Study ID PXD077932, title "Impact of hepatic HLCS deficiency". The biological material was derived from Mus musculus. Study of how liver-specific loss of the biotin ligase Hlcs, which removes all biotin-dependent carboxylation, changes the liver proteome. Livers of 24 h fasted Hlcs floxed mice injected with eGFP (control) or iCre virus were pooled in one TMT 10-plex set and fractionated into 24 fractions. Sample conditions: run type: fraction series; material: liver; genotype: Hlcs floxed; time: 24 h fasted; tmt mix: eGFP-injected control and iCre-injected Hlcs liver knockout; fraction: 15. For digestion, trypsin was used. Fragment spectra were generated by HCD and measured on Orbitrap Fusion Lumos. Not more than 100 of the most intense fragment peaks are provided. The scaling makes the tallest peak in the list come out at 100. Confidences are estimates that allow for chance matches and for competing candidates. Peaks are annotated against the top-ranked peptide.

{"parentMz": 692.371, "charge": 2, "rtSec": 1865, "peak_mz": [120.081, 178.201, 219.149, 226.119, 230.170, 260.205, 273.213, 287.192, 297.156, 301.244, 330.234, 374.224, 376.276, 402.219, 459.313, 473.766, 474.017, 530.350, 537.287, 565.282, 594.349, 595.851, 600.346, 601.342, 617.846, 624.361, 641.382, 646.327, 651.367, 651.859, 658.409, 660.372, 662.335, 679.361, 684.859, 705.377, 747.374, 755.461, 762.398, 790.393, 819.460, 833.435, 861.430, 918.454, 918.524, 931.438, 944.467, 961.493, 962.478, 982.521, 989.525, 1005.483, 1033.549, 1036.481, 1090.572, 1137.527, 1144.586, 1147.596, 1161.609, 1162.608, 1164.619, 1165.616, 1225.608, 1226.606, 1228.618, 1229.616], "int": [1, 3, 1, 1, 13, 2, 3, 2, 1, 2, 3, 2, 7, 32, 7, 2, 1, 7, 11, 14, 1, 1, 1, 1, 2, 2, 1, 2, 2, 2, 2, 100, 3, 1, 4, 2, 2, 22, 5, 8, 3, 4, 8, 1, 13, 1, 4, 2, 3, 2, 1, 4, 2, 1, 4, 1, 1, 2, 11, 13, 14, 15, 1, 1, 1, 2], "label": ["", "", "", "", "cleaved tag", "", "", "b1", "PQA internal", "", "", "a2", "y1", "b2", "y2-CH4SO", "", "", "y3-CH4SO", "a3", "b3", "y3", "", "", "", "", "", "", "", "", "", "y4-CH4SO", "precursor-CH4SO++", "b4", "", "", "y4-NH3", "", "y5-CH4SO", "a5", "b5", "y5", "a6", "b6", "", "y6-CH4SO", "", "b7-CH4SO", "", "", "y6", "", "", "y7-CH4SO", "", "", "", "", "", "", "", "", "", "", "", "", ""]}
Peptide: [TMT6plex]-GDYPQAM[Oxidation]K[TMT6plex], 99%
Modified residues: a TMT 6/10/11-plex tag on the N-terminus, oxidation on M7 and a TMT 6/10/11-plex tag on K8
Monoisotopic mass: 1382.7270 Da
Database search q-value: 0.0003
Protein: Stress-induced-phosphoprotein 1 (Stip1, Q60864)
Protein's organism: Mus musculus
Neutral mass: 1382.727 Da
Stretches of unproven order: none